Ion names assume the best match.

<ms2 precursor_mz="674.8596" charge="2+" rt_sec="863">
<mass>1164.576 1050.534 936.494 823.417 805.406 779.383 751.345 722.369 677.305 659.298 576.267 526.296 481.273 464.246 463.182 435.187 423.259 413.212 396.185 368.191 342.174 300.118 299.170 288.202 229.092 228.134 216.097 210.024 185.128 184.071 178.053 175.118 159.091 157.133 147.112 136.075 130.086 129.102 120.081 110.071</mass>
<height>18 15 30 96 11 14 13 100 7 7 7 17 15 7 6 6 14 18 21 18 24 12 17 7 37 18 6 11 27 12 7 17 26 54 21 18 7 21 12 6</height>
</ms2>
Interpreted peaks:
m/z 147.112: y1 +K
m/z 423.259: y3 +YL
m/z 722.369: y6 +PSD
m/z 823.417: y7 +T
m/z 936.494: y8 +I
m/z 1050.534: y9 +N
m/z 1164.576: y10 +N
m/z 185.128: b2 +AL
m/z 299.170: b3 +N
m/z 413.212: b4 +N
m/z 526.296: b5 +I
m/z 129.102: y1-18
m/z 130.086: y1-17
m/z 805.406: y7-18
m/z 396.185: b4-17
m/z 157.133: a2
m/z 228.134: internal-LN
m/z 229.092: internal-NN
m/z 300.118: internal-PSD
m/z 342.174: internal-LNN
m/z 463.182: internal-PSDY
m/z 576.267: internal-PSDYL
m/z 136.075: imm. Y
Possible sequences:
- ALNNITPSDYLK 0.99
PTMs: none | Chemical formula: C60H97N15O20 | Error: +0.9 ppm | Bond coverage: 7 of 11 | Species: Dictyostelium discoideum | Order not shown by the fragments: A1-L2, P7-D9, Y10-L11

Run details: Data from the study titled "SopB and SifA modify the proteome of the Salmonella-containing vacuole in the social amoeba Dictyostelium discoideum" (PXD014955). The study's record names Dictyostelium discoideum and Salmonella enterica subsp. enterica serovar Typhimurium str. 14028S. Conditions of this sample: fraction: gel slice 1. Cleaved with trypsin. Mass spectrometer: Q Exactive. Fragmentation method: HCD.